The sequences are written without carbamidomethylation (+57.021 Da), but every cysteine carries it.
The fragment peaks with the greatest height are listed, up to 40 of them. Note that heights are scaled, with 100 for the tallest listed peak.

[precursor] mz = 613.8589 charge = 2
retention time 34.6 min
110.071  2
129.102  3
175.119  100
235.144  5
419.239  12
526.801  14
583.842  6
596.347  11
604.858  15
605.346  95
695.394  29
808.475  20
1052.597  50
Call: VYRLPASHKR
Estimated confidence: 0.90
Calculated monoisotopic mass: 1225.7044 Da; Bonds covered: 3 of 9; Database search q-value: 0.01; Residues whose order the peaks leave open: V1-R3, P5-K9
Peak assignments:
110.071 imm. H
175.119 y1+
235.144 a2+
419.239 b3+
526.801 b9++
604.858 p-H2O++
605.346 p-NH3++
695.394 y6+
808.475 y7+
1052.597 b9+

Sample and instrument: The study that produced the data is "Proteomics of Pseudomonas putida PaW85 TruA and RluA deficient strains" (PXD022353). The sample under study is from Pseudomonas putida KT2440. Recorded for this sample: strain: PaW85 (KT2440 isogenic); material: whole cells; genotype: rluA deletion; medium: M9 glucose + casamino acids; time: mid-log phase. Digestion was done with trypsin. The peptides were measured on LTQ Orbitrap XL.